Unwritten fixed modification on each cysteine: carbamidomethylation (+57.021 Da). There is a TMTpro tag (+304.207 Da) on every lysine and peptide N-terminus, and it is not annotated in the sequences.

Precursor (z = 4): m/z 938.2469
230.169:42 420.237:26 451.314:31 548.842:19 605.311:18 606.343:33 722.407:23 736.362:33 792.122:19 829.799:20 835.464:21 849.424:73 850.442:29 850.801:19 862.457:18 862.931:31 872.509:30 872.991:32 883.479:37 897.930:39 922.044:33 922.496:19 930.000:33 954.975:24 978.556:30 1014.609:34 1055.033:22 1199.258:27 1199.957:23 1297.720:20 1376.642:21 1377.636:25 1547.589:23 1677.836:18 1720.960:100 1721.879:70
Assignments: {"420.237": "b1", "451.314": "y1", "605.311": "b3", "736.362": "b4", "792.122": "y16^3", "849.424": "b5", "872.509": "y10^2", "897.930": "b14^2", "922.044": "y11^2", "978.556": "y12^2", "1376.642": "b10", "1377.636": "b10 iso1"}
Ranked matches: {"DGQMLPGEDEPLHALVTANTMENVKK": 0.90}
Elemental formula: C144[13C]21H272N36[15N]6O51S2; Monoisotopic mass: 3748.9950 Da; Explained intensity: 34%; Backbone bonds with an ion: 9 of 25; Precursor neutral mass: 3748.958 Da; Order not shown by the fragments: G2-Q3, P6-E10, P11-A14, T17-K25

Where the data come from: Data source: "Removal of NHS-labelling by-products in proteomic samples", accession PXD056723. The study covers Homo sapiens and Bos taurus. The digest was prepared with trypsin. Spectra from Orbitrap Ascend, fragmentation method HCD.